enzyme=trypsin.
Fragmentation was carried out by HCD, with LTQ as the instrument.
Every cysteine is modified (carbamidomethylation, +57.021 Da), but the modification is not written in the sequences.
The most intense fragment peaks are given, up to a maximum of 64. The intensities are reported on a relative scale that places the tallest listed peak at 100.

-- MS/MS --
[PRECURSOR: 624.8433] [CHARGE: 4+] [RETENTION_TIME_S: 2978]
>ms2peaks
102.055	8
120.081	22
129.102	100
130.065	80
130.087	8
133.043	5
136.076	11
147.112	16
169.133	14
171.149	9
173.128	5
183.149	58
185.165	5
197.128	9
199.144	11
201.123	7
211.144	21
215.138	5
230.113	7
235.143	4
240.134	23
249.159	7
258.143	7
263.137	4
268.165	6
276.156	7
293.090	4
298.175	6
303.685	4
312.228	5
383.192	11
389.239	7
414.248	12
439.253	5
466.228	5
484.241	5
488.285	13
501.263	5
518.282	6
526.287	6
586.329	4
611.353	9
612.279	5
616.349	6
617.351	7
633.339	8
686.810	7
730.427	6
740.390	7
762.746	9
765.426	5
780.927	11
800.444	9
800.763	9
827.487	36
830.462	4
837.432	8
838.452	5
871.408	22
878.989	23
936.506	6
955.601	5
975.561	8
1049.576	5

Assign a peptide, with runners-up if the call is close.
PLGDTQKPVTLDFEKPLVELEK [very strong, 99%]

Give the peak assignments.
147.11 y1 | 276.16 y2 | 389.24 y3 | 518.28 y4 | 617.35 y5 | 730.43 y6 | 827.49 y7 | 414.25 y7(2+) | 616.35 y10(2+) | 780.93 y13(2+) | 830.46 y14(2+) | 878.99 y15(2+) | 586.33 y15(3+) | 762.75 y20(3+) | 800.44 y21(3+) | 211.14 b2 | 268.17 b3 | 383.19 b4 | 484.24 b5 | 740.39 b7 | 936.51 b9 | 633.34 b12(2+) | 129.10 y1-18 | 130.09 y1-17 | 258.14 y2-18 | 466.23 b5-18 | 183.15 a2 | 169.13 internal-PV-28 | 173.13 internal-VT-28 | 197.13 internal-PV | 201.12 internal-VT | 215.14 internal-TL | 230.11 internal-TQ | 298.18 internal-PVT | 439.25 internal-PLVE | 526.29 internal-PVTLD | 102.06 immonium E | 120.08 immonium F

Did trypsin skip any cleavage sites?
No site was missed.

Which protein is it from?
Acetyl-coenzyme A carboxylase carboxyl transferase subunit alpha, chloroplastic (CAC3, Q9LD43), residues 88 to 109 (other genes whose proteins hold it: 1).

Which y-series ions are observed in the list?
y1, y2, y3, y4, y5, y6, y7, y10, y13, y14, y15, y20 and y21.